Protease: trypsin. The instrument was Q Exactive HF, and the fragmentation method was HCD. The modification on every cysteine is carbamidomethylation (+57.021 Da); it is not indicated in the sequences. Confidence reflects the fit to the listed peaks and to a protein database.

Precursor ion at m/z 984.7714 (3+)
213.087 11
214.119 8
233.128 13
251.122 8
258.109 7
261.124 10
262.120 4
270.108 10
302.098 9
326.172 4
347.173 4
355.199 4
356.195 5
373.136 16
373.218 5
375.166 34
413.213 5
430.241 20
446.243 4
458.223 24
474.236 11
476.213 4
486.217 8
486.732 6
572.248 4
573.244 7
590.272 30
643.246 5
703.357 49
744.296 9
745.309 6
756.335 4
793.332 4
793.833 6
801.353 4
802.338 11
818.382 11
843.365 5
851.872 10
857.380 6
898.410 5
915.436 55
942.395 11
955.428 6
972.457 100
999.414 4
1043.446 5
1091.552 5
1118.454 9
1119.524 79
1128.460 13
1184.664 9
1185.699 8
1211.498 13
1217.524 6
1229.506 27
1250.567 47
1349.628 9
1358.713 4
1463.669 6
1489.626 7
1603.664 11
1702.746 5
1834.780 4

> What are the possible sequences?
#1 ADADLGDFHGETPYNVMFGPDICGPTR, confident

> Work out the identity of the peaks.
373.218: y3 | 430.241: y4 | 590.272: y5 | 703.357: y6 | 818.382: y7 | 915.436: y8 | 458.223: y8++ | 972.457: y9 | 486.732: y9++ | 1119.524: y10 | 1250.567: y11 | 1349.628: y12 | 1463.669: y13 | 258.109: b3 | 373.136: b4 | 486.217: b5 | 942.395: b9 | 999.414: b10 | 1128.460: b11 | 1229.506: b12 | 1489.626: b14 | 745.309: b14++ | 1603.664: b15 | 802.338: b15++ | 1702.746: b16 | 851.872: b16++ | 356.195: y3-NH3 | 413.213: y4-NH3 | 573.244: y5-NH3 | 801.353: y7-NH3 | 898.410: y8-NH3 | 955.428: y9-NH3 | 1211.498: b12-H2O | 793.332: b15-H2O++ | 843.365: b16-NH3++ | 213.087: PD internal | 214.119: NV internal | 233.128: PY-CO internal | 261.124: PY internal | 270.108: GPD internal | 302.098: DAD internal | 326.172: PDI internal | 375.166: PYN internal | 474.236: PYNV internal | 476.213: TPYN internal | 793.833: b15-H2O++ isotope

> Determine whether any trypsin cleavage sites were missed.
Missed sites: 0.

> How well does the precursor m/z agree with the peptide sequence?
Since the calculated m/z is 984.7691, the error works out to +2.3 ppm.

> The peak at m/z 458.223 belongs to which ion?
At m/z 458.223 the ion is y8++, which denotes the last 8 residues (PDICGPTR), charge 2+.